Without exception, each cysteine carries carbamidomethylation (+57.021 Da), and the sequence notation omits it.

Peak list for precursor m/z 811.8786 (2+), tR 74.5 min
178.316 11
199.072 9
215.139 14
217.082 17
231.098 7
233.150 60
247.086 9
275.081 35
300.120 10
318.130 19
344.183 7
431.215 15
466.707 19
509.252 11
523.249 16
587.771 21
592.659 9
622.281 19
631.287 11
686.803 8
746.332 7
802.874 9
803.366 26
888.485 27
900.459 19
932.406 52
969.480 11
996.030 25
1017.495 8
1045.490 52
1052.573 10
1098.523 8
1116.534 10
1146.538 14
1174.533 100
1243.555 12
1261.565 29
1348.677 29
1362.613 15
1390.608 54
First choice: NCPRFQELESETL
How sure: almost certain, 99%
Close rivals: n/a
Modified residues: only the fixed ones; Monoisotopic mass: 1621.7406 Da; Error: +1.2 ppm; Explained intensity: 83%; Bond coverage: 8 of 12; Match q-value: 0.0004; Species: Homo sapiens; Measured neutral mass: 1621.743 Da; Specificity: one end was not made by the enzyme; Residues whose order the peaks leave open: N1-C2, P3-Q6
Ion assignments: 1174.53 = b9, 233.15 = y2, 1390.61 = b11, 932.41 = b7, 1045.49 = b8, 275.08 = b2, 1261.57 = b10, 1348.68 = y11, 803.37 = b6, 587.77 = b9^2, 622.28 = b10-H2O^2, 318.13 = int. SET, 466.71 = b7^2, 217.08 = int. ES, 523.25 = b8^2, 1362.61 = a11, 431.22 = y4-H2O, 1146.54 = a9, 215.14 = y2-H2O, 1243.56 = b10-H2O, 631.29 = b10^2, 300.12 = int. SET-H2O, 802.87 = prec-H2O^2, 247.09 = a2, 199.07 = int. ES-H2O, 686.80 = b11-H2O^2, 1017.50 = a8, 746.33 = b12^2, 344.18 = y3-H2O, 231.10 = int. ET

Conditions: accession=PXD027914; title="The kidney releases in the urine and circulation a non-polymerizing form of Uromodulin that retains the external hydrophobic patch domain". The sample originates from Homo sapiens. The sample: method: Orbitrap Fusion Lumos, chymotrypsin digest, EThcD. The proteins were cleaved with chymotrypsin. Precursor fragmentation: HCD.